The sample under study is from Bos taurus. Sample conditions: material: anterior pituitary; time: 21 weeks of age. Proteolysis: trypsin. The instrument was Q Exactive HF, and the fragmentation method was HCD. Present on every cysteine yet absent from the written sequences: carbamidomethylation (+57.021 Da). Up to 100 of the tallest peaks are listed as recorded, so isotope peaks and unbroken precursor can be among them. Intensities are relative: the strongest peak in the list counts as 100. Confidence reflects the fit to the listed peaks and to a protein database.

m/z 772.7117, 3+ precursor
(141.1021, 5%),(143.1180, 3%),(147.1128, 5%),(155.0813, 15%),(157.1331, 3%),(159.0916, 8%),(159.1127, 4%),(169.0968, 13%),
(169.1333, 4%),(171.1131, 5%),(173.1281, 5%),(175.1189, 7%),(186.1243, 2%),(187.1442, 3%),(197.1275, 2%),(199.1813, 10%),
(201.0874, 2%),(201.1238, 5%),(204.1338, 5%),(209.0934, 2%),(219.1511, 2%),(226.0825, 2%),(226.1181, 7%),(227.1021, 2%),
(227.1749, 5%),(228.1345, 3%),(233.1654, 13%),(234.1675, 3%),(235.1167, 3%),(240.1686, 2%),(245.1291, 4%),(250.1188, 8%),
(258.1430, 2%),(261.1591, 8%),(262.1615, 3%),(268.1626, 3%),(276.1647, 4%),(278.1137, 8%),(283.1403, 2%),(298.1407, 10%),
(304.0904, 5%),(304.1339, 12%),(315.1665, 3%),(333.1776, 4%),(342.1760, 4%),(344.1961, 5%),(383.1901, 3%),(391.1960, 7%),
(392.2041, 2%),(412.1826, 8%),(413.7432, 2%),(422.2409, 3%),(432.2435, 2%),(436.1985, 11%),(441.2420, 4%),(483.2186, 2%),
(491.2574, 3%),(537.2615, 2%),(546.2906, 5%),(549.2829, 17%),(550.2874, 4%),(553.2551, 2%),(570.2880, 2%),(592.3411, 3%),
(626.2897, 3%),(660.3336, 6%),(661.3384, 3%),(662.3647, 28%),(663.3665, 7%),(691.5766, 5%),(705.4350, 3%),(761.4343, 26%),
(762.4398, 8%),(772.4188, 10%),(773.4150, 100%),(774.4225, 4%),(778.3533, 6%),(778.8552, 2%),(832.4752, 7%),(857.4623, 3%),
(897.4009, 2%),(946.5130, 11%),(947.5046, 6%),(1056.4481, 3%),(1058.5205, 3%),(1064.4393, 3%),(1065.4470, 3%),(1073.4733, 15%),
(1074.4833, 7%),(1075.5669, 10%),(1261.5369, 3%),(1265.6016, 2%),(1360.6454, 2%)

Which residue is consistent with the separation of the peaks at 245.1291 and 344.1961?
The residue matching the gap of 99.0670 is valine (V), residue mass 99.0684.

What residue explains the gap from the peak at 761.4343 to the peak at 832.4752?
The residue matching the gap of 71.0409 is alanine (A), residue mass 71.0371.

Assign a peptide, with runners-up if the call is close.
FPVFSMSYNPAENAVLLCTR
Match probability: 99%

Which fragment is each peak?
175.1189 (y1 +R), 276.1647 (y2 +T), 436.1985 (y3 +C), 549.2829 (y4 +L), 662.3647 (y5 +L), 761.4343 (y6 +V), 832.4752 (y7 +A), 946.5130 (y8 +N), 1075.5669 (y9 +E), 245.1291 (b2 +FP), 344.1961 (b3 +V), 491.2574 (b4 +F), 1073.4733 (b9), 1058.5205 (y9-17), 778.3533 (b7-18), 1056.4481 (b9-17), 283.1403 (int NPA), 298.1407 (int PAE), 412.1826 (int NPAE), 483.2186 (int PAENA), 550.2874 (y4 M+1), 663.3665 (y5 M+1), 762.4398 (y6 M+1), 1074.4833 (b9 M+1)